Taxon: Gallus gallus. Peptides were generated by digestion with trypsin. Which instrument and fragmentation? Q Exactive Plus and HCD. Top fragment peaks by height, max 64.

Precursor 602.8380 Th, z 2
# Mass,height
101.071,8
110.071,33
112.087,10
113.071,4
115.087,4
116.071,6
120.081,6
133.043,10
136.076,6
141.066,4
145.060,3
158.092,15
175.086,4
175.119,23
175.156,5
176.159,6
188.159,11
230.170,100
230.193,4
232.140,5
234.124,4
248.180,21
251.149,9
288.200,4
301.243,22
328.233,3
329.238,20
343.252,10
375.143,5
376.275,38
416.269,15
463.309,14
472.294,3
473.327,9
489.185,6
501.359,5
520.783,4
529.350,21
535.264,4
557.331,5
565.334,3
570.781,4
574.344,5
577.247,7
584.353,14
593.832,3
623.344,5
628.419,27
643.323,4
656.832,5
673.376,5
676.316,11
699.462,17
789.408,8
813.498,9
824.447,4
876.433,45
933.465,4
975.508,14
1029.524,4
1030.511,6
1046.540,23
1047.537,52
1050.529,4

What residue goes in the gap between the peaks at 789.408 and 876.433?
The two peaks differ by 87.025; this matches serine (S), residue mass 87.032.

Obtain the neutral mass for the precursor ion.
With 1.00728 as the proton mass, (m/z − 1.00728) × 2 = 1203.661 Da.

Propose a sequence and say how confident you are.
(tmt)-VSLVANC(cam)GR, secure, 99%

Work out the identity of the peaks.
immonium R-NH3 (112.087), immonium C(cam) (133.043), y1-NH3 (158.092), y1 (175.119), whole tag (230.170), y2 (232.140), a1 (301.243), b1 (329.238), y3-NH3 (375.143), b2 (416.269), y4-NH3 (489.185), a3 (501.359), b3 (529.350), y5 (577.247), parent-H2O++ (593.832), b4 (628.419), y6 (676.316), b5 (699.462), y7 (789.408), b6 (813.498), y8 (876.433)